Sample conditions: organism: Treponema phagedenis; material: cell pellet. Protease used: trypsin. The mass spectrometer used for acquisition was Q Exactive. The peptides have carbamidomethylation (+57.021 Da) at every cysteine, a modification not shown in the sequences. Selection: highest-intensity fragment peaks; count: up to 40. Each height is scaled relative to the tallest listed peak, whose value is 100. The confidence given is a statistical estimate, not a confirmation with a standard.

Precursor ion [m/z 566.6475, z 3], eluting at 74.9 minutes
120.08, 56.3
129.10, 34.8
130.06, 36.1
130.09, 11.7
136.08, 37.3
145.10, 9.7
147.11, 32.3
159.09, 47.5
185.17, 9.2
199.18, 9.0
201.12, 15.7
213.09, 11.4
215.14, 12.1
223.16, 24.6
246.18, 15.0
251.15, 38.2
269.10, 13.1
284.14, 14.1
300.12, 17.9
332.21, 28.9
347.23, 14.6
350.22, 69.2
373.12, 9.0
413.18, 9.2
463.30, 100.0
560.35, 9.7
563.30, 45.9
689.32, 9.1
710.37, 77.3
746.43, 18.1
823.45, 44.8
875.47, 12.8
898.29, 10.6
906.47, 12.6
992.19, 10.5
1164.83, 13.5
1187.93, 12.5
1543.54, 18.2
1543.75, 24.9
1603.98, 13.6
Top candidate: HLVLPWELFSETVK (confidence 99%)
PTMs: none; Elemental formula: C82H124N18O21; Error: +1.1 ppm; Explained intensity: 71%; Cleavages seen: 11 of 13; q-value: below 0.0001; Precursor neutral mass: 1696.921 Da
Matched peaks:
  120.08 Imm-F
  129.10 y1-H2O
  130.09 y1-NH3
  147.11 y1
  159.09 Imm-W
  201.12 int TV
  223.16 a2
  246.18 y2
  251.15 b2
  284.14 int PW
  332.21 b3-H2O
  347.23 y3
  350.22 b3
  413.18 int PWE
  463.30 b4
  560.35 b5
  563.30 y5
  710.37 y6
  746.43 b6
  823.45 y7
  875.47 b7